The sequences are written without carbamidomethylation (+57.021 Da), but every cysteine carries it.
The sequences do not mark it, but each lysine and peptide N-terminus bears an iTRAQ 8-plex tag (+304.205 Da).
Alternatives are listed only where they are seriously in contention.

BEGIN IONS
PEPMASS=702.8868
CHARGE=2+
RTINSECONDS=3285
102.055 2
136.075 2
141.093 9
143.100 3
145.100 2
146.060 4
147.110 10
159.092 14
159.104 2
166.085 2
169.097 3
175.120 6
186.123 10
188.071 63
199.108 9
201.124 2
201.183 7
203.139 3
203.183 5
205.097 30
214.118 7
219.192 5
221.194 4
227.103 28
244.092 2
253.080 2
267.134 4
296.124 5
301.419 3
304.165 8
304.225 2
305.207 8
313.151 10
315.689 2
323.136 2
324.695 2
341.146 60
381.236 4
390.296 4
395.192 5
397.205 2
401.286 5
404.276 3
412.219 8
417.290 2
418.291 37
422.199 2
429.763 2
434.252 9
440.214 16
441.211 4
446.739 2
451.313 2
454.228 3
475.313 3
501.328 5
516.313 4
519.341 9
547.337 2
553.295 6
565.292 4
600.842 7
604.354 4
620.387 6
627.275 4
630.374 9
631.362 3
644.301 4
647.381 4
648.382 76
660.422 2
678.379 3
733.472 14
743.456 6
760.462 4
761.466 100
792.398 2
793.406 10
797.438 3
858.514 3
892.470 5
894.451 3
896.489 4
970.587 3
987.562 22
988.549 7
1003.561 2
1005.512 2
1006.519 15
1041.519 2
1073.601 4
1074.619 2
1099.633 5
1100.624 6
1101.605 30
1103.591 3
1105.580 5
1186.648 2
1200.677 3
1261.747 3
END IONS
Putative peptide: LTELPENVW 0.99
PTMs: only the fixed ones
Monoisotopic mass: 1403.7603 Da
Share of listed intensity explained: 60%
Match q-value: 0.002
Measured neutral mass: 1403.759 Da
Assigned peaks: 102.055 [immonium E] | 159.092 [immonium W] | 186.123 [int(NV-CO)] | 199.108 [int(PE-CO)] | 205.097 [y1] | 214.118 [int(NV)] | 227.103 [int(PE)] | 244.092 [int(EN)] | 304.165 [y2] | 323.136 [int(PEN-H2O)] | 341.146 [int(PEN)] | 390.296 [a1] | 418.291 [b1] | 440.214 [int(PENV)] | 454.228 [int(LPEN)] | 501.328 [b2-H2O] | 519.341 [b2] | 620.387 [a3] | 627.275 [y5-NH3] | 630.374 [b3-H2O] | 644.301 [y5] | 648.382 [b3] | 733.472 [a4] | 743.456 [b4-H2O] | 761.466 [b4] | 858.514 [b5] | 987.562 [b6] | 1101.605 [b7] | 1200.677 [b8]

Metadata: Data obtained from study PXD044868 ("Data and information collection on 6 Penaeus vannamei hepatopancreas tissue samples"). Source species: Penaeus vannamei. Experimental condition: material: hepatopancreas; treatment: white spot syndrome virus infection; time: 12 h post infection. Peptides were produced with trypsin as the protease. The spectra were recorded on Q Exactive HF.